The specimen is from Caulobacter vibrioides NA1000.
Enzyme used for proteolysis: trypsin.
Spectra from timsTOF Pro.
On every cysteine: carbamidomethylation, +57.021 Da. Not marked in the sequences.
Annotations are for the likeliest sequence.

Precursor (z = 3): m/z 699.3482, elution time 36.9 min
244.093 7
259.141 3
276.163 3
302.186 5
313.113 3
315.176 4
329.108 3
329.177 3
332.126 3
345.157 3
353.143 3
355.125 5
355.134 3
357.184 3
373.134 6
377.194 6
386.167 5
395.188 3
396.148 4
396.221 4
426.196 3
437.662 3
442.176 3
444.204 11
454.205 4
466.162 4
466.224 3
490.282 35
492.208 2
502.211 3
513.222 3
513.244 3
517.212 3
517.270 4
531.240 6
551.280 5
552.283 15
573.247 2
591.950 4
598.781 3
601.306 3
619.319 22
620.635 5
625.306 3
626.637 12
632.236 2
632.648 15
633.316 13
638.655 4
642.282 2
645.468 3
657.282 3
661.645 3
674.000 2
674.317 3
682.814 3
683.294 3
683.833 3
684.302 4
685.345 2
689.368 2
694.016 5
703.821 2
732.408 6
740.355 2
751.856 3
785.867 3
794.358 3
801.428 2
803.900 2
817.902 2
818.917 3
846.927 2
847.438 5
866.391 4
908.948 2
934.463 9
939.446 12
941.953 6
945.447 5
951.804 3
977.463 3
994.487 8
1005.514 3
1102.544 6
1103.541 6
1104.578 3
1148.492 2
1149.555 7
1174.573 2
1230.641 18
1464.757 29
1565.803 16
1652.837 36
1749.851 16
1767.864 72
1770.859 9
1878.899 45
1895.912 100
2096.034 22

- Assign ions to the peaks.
  internal QD: 244.093
b3: 329.177
y3: 377.194
b4-H2O: 426.196
b4: 444.204
y4: 490.282
b5-H2O: 513.222
b5: 531.240
y5-H2O: 601.306
y5: 619.319
b12(2+): 625.306
y17(3+): 632.648
b13-NH3(2+): 674.317
b13(2+): 682.814
y12(2+): 689.368
y6: 732.408
y15-H2O(2+): 817.902
y7: 847.438
b8: 866.391
y8: 934.463
y17-H2O(2+): 939.446
b9-NH3: 977.463
b9: 994.487
y9: 1005.514
y10: 1102.544
y10 13C: 1103.541
y11: 1230.641
y13: 1464.757
y14: 1565.803
y15: 1652.837
y16-H2O: 1749.851
y16: 1767.864
y17-NH3: 1878.899
y17: 1895.912
parent: 2096.034

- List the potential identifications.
  1. SLQDSTSFKPASDIEIAMR [0.99]